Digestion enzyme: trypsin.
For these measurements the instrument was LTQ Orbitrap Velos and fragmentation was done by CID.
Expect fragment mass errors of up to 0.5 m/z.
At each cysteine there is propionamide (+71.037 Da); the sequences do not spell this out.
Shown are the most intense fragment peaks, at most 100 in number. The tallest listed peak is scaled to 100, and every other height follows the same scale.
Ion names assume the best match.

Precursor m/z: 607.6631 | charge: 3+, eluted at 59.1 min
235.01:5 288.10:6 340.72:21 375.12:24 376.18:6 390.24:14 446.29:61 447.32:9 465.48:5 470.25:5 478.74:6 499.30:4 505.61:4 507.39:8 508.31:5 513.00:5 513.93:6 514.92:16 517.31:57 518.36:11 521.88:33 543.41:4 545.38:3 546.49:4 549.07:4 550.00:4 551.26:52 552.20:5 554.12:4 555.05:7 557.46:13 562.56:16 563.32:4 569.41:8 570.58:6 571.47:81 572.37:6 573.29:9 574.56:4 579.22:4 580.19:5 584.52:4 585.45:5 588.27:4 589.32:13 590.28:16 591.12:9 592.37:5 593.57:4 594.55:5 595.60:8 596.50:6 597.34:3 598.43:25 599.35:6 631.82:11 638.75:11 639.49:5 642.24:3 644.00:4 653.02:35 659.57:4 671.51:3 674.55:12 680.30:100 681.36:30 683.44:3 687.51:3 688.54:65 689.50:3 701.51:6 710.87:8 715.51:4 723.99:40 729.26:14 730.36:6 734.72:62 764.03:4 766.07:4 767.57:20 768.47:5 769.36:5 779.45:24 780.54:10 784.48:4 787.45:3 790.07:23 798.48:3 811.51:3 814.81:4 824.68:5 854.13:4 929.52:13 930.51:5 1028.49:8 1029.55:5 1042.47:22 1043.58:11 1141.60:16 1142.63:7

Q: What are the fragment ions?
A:
- 680.30: y6
- 571.47: b10++
- 688.54: b12++
- 446.29: y4
- 517.31: y5
- 723.99: b13++
- 653.02: b11++
- 521.88: b9++
- 681.36: y6 iso1
- 779.45: y7
- 375.12: y3
- 790.07: y14++
- 1042.47: b9
- 340.72: y6++
- 767.57: b14++
- 1141.60: b10
- 390.24: y7++
- 929.52: b8
- 1043.58: b9 iso1
- 518.36: y5 iso1
- 780.54: y7 iso1
- 447.32: y4 iso1
- 573.29: b5
- 1142.63: b10 iso1
- 288.10: y2
- 376.18: y3 iso1
- 930.51: b8 iso1
- 499.30: y5-H2O

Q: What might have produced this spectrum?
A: IEDSQKDLLVYAASLR
Reliability: 0.99

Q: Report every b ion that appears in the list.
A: b5, b8, b9, b10, b11, b12, b13 and b14.

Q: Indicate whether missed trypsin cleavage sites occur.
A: Count: 1. Location: after K6.